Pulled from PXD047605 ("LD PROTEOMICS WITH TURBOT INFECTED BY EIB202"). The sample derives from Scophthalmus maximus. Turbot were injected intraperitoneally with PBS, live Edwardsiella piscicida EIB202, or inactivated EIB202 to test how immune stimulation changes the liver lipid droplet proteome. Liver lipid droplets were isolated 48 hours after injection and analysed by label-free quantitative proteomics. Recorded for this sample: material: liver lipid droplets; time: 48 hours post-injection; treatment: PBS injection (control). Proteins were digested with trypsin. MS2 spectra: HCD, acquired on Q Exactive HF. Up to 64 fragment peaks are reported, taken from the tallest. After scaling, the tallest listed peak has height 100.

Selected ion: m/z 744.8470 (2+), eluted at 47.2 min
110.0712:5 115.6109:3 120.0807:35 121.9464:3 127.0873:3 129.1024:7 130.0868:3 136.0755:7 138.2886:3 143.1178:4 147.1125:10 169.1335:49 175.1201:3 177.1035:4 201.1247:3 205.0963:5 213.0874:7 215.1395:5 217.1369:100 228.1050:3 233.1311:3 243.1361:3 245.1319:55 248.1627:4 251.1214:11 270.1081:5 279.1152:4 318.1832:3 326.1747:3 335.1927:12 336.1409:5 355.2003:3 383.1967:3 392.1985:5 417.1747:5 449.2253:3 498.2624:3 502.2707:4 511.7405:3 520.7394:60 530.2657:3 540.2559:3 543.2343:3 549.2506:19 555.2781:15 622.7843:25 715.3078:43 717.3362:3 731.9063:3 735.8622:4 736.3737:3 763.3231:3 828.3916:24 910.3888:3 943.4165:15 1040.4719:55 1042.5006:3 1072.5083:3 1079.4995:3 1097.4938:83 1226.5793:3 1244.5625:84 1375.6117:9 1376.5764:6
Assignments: 147.1125 y(1) +K, 248.1627 y(2) +T, 335.1927 y(3) +S, 555.2781 y(5) +GY, 715.3078 y(6) +C(cam), 828.3916 y(7) +I, 943.4165 y(8) +D, 1040.4719 y(9) +P, 520.7394 y(9)^2, 1097.4938 y(10) +G, 549.2506 y(10)^2, 1244.5625 y(11) +F, 622.7843 y(11)^2, 1375.6117 y(12) +M, 245.1319 b(2) +IM, 392.1985 b(3) +F, 449.2253 b(4) +G, 129.1024 y(1)-H2O, 130.0868 y(1)-NH3, 217.1369 a(2), 177.1035 int(FG-CO), 205.0963 int(FG), 213.0874 int(PD), 251.1214 int(MF-CO), 270.1081 int(GPD), 279.1152 int(MF), 417.1747 int(FGPD), 120.0807 F immonium, 136.0755 Y immonium
Best match: IMFGPDIC(cam)GYSTK (0.99)
Modifications: carbamidomethylation on C8; Elemental formula: C66H101N15O20S2; Precursor error: +0.4 ppm; Explained intensity: 81%; Neutral mass: 1487.679 Da; Order not shown by the fragments: G9-Y10